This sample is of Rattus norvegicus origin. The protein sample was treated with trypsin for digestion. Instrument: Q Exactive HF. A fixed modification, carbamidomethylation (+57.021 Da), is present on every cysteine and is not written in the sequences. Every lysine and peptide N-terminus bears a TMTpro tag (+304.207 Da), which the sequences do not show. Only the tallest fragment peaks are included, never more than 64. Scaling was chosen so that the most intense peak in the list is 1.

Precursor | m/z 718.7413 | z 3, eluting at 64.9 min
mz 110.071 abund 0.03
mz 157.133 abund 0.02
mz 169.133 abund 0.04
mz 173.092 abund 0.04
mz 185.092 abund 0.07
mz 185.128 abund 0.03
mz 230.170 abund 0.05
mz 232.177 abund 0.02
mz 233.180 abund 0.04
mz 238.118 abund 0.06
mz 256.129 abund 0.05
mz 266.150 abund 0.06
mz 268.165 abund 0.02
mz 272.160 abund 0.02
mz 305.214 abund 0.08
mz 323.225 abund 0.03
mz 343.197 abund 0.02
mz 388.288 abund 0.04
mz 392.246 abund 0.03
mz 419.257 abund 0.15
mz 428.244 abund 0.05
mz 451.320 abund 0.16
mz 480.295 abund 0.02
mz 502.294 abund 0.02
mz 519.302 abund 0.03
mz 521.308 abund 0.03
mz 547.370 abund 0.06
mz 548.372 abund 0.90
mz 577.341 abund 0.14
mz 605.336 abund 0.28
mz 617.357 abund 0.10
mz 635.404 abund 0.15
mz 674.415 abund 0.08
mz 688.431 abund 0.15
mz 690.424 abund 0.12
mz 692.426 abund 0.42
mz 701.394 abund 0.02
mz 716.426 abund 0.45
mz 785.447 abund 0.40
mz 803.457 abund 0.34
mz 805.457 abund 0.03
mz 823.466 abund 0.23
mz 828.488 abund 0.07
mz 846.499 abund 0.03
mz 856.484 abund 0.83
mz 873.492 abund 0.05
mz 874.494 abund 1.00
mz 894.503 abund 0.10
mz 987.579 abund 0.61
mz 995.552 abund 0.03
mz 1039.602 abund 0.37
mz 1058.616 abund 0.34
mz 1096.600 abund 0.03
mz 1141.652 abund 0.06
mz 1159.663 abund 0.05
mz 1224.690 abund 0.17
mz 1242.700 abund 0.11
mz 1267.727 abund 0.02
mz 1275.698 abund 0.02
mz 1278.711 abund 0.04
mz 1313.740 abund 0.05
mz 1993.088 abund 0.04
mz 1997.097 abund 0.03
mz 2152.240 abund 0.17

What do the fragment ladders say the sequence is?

The precursor at m/z 718.7413, charge 3+, has a neutral mass of 2153.202 Da.

y ladder from the C-terminus, baseline water + proton = 19.018:
y1 451.320: +432.302 = K(+304.21)
y2 548.372: +97.052 = P
y3 635.404: +87.032 = S
y4 692.426: +57.022 = G
y5 823.466: +131.040 = M
y6 894.503: +71.037 = A
y7 995.552: +101.049 = T
y8 1096.600: +101.048 = T
From the last y ion to the whole peptide (MH+): 1057.61 = residues left unassigned

Take a proton (1.007) as the start and read the b series from the N-terminus:
b1 392.246: +391.239 = S with the terminal +304.21
b3 617.357: +225.111 = a gap (could be P + Q, in either order)
b4 716.426: +99.069 = V
b5 803.457: +87.031 = S
b6 874.494: +71.037 = A
b7 987.579: +113.085 = L/I
b8 1058.616: +71.037 = A
b9 1159.663: +101.047 = T

These steps get as far as S[225.111]VSALATTAMGSPK, leaving the gaps open. Each L may be isoleucine.

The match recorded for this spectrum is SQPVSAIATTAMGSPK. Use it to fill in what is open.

QP weighs 225.111, for the gap of 225.111.
Total: 2153.201 Da calculated, 2153.202 Da from the precursor.

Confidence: 99%
Peak annotations: y1 (451.320) | y2 (548.372) | y3 (635.404) | y4 (692.426) | y5 (823.466) | y6 (894.503) | y7 (995.552) | y8 (1096.600) | b1 (392.246) | b3 (617.357) | b4 (716.426) | b5 (803.457) | b6 (874.494) | b7 (987.579) | b8 (1058.616) | b9 (1159.663) | y4-H2O (674.415) | y5-H2O (805.457) | b2-H2O (502.294) | b5-H2O (785.447) | b6-H2O (856.484) | b9-H2O (1141.652) | b10-H2O (1242.700) | b11-H2O (1313.740) | a4 (688.431) | a6 (846.499) | int AI-CO (157.133) | int AT (173.092) | int SP (185.092) | int AI (185.128) | int SAI (272.160) | int SAIA (343.197) | tag ion (305.214)